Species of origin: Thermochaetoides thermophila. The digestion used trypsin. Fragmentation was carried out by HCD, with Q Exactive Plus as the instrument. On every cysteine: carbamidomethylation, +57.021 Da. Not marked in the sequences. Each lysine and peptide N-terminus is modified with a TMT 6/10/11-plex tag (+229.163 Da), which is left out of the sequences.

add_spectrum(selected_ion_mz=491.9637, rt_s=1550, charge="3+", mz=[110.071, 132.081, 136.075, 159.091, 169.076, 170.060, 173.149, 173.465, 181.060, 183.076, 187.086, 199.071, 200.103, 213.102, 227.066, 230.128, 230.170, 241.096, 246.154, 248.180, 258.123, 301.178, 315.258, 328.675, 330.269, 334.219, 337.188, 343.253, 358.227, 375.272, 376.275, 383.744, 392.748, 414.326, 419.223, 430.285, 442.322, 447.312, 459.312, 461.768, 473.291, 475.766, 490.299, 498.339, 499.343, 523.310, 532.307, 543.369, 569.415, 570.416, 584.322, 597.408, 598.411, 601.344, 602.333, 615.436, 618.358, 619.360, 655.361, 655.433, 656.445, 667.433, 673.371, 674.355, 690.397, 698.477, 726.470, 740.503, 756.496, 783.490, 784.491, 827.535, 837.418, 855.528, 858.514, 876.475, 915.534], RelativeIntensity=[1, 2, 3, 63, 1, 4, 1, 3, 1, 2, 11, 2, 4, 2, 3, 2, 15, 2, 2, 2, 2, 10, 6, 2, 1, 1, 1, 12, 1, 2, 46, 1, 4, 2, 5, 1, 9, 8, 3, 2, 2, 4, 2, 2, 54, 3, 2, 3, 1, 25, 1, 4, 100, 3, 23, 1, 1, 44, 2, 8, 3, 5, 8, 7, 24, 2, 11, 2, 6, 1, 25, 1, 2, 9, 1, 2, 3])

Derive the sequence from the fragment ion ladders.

The precursor at m/z 491.9637 with charge 3+ has a neutral mass of 1472.869 Da.

y series read C-terminus first; origin at water plus a proton (19.018):
y1 376.275: +357.257 = K(+229.16)
y3 619.360: +243.085 = a gap consistent with D + Q, or E + N, or G + W
y4 690.397: +71.037 = A
y5 876.475: +186.078 = W
The whole peptide (MH+) lies 597.40 above the last y ion, matching a gap, left open

The b ladder begins at 1.007 (a proton) and is read from the N-terminus:
b1 343.253: +342.246 = L/I with the terminal +229.16
b2 442.322: +99.069 = V
b3 499.343: +57.021 = G
b4 598.411: +99.068 = V
b5 784.491: +186.080 = W
b6 855.528: +71.037 = A
Delta mass, final b ion to full peptide (MH+ minus water): 600.34 = a gap, left open

These steps get as far as LVGVWA[243.085 Da]K, leaving the gaps open. L = Leu or Ile.

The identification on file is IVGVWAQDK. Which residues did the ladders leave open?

243.085 = QD (calculated 243.086)
Calculated mass 1472.876 Da; observed 1472.869 Da.

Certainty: 0.99
Identified fragments:
immonium W 159.091
internal-AQ 200.103
internal-WA-CO 230.128
tag ion 230.170
y2(2+) 246.154
internal-WA 258.123
y3-H2O(2+) 301.178
a1 315.258
y4-NH3(2+) 337.188
b1 343.253
y1 376.275
a2 414.326
b2 442.322
y2-H2O 473.291
b3 499.343
a4 570.416
b4 598.411
y3-H2O 601.344
y3-NH3 602.333
y3 619.360
y4-NH3 673.371
y4 690.397
a5 756.496
b5 784.491
a6 827.535
b6 855.528
y5 876.475